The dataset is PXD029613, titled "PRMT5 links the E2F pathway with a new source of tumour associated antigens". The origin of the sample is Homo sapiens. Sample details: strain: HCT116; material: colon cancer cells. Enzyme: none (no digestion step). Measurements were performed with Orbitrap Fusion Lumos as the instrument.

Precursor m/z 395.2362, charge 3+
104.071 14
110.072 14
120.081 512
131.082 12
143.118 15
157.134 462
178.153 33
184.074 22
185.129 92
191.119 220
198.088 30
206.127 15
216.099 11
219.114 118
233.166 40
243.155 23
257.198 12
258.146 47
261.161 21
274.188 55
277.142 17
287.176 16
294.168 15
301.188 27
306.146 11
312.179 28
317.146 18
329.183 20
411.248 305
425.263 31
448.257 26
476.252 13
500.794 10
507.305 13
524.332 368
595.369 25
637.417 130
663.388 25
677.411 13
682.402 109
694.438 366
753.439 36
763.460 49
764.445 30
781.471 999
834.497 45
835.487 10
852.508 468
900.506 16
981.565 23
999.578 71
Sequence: ALFASGLIHRV (prob. 99%)
Modified residues: none
Elemental formula: C55H90N16O13
Theoretical neutral mass: 1182.6873 Da
Source protein: Dolichyl-diphosphooligosaccharide--protein glycosyltransferase subunit KCP2 (KRTCAP2, Q8N6L1)
Protein's organism: Homo sapiens
Observed mass: 1182.687 Da
Fragment matches: y7 at 781.471, imm. F at 120.081, y8 at 852.508, a2 at 157.134, y4 at 524.332, y6 at 694.438, y3 at 411.248, internal-FA-CO at 191.119, y5 at 637.417, internal-FA at 219.114, b2 at 185.129, y9 at 999.578, y2 at 274.188, y7-H2O at 763.460, internal-SGL at 258.146, y8-H2O at 834.497, internal-LF-CO at 233.166, internal-ASG-H2O at 198.088, y7-NH3 at 764.445, y9-H2O at 981.565, internal-LF at 261.161, internal-ASGL at 329.183, internal-HR at 294.168, y3^2+ at 206.127, imm. H at 110.072, y6-NH3 at 677.411, y4-NH3 at 507.305, internal-ASG at 216.099, internal-FAS at 306.146, y8-NH3 at 835.487